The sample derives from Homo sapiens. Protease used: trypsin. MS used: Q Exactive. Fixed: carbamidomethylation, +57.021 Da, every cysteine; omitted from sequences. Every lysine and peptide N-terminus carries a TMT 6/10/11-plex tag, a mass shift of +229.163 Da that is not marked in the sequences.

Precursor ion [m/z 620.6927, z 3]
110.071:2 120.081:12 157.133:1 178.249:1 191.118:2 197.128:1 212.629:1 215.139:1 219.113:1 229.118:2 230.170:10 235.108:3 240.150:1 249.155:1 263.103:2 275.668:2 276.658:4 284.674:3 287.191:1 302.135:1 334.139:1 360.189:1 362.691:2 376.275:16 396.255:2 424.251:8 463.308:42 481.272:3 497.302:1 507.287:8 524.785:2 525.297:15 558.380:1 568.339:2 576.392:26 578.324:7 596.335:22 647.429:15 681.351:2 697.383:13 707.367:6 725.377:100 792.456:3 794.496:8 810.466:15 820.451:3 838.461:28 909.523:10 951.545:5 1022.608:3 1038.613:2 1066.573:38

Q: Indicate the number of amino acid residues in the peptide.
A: 13 amino acid residues.

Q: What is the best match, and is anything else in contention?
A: GHTAEILDFALSK [99%]

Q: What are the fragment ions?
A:
376.275: y1+
463.308: y2+
576.392: y3+
647.429: y4+
794.496: y5+
909.523: y6+
1022.608: y7+
287.191: b1+
424.251: b2+
212.629: b2++
525.297: b3+
596.335: b4+
725.377: b5+
838.461: b6+
951.545: b7+
1066.573: b8+
558.380: y3-H2O+
507.287: b3-H2O+
578.324: b4-H2O+
707.367: b5-H2O+
820.451: b6-H2O+
524.785: b8-H2O++
396.255: a2+
497.302: a3+
568.339: a4+
697.383: a5+
810.466: a6+
191.118: int. FA-CO
219.113: int. FA
229.118: int. LD
235.108: int. DF-CO
263.103: int. DF
302.135: int. TAE
334.139: int. DFA
110.071: H immonium
120.081: F immonium
230.170: cleaved tag

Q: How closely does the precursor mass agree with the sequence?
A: Theoretical m/z = 620.6926, thus error = +0.2 ppm.